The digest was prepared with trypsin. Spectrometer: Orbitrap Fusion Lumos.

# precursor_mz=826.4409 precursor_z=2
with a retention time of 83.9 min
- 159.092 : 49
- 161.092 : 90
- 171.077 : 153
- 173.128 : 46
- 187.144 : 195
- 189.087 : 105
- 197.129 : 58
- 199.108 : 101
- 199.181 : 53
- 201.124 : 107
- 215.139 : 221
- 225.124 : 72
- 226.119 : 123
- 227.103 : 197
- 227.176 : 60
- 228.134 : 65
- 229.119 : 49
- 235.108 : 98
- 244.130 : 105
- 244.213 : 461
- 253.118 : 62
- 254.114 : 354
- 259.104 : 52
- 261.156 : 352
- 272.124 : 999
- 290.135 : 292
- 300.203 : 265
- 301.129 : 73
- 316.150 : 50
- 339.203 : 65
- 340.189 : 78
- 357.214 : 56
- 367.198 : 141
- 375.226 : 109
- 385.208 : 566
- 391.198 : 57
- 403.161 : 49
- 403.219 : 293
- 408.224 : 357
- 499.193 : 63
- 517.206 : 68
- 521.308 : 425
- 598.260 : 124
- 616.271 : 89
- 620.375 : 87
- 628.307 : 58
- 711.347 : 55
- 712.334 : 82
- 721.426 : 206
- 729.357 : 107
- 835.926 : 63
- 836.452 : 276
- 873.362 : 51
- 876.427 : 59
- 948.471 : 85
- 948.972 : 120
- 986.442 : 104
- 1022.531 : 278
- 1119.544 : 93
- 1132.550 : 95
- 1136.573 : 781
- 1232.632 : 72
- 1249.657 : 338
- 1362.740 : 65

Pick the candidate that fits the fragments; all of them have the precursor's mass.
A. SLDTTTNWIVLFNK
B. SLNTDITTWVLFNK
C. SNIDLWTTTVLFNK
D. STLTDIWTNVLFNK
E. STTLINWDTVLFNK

Select E (STTLINWDTVLFNK). Series b and y, matched ions: 6 for A, 5 for B, 6 for C, 7 for D and 13 for E.

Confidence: 0.99
Assigned peaks:
261.156: y2+
408.224: y3+
521.308: y4+
620.375: y5+
721.426: y6+
836.452: y7+
1022.531: y8+
1136.573: y9+
1249.657: y10+
1362.740: y11+
189.087: b2+
290.135: b3+
403.219: b4+
244.130: y2-NH3+
391.198: y3-NH3+
1119.544: y9-NH3+
1232.632: y10-NH3+
171.077: b2-H2O+
272.124: b3-H2O+
385.208: b4-H2O+
161.092: a2+
375.226: a4+
173.128: TV-CO internal
187.144: TL-CO internal
197.129: TL-H2O internal
199.181: LI-CO internal
201.124: TV internal
215.139: TL internal
227.176: LI internal
228.134: IN internal
301.129: NW internal
316.150: DTV internal
403.161: WDT internal
517.206: NWDT internal
159.092: Imm-W